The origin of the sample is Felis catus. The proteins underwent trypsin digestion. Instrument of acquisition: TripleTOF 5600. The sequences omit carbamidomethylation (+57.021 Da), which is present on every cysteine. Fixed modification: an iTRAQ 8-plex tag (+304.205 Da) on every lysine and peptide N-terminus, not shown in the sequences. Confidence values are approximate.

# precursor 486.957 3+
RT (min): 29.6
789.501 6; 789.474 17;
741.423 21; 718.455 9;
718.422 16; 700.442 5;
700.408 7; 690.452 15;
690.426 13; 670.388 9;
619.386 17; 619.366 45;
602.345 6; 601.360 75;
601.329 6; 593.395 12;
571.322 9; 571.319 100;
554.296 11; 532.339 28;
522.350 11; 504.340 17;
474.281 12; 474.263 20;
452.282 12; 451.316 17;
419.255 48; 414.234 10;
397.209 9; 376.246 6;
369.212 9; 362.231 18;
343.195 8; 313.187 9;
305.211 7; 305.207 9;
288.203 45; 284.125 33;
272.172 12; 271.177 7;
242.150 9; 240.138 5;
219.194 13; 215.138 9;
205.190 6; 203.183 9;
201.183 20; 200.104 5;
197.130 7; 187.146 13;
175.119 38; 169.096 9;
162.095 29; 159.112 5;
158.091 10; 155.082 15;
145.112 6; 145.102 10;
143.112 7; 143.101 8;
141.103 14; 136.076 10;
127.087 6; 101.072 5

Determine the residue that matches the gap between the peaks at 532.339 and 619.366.
The interval measures 87.027 and matches serine (S), residue mass 87.032.

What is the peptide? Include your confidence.
GGLSVAVPGEIR
Probability: 99%
Other possibilities: none

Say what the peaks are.
* 127.087 = int PG-CO
* 155.082 = int PG
* 158.091 = y1-NH3
* 175.119 = y1
* 197.130 = int VP
* 271.177 = y2-NH3
* 284.125 = int PGE
* 288.203 = y2
* 305.211 = cleaved tag
* 362.231 = b1
* 397.209 = int PGEI
* 419.255 = b2
* 474.263 = y4
* 504.340 = a3
* 532.339 = b3
* 554.296 = y5-NH3
* 571.319 = y5
* 601.360 = b4-H2O
* 619.366 = b4
* 670.388 = y6
* 741.423 = y7
* 789.474 = b6

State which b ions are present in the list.
b1, b2, b3, b4 and b6.

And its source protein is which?
Glutathione hydrolase (GGT1, A0ABI7Z0N0), residues 127 to 138.

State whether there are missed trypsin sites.
No.

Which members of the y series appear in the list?
y1, y2, y4, y5, y6 and y7.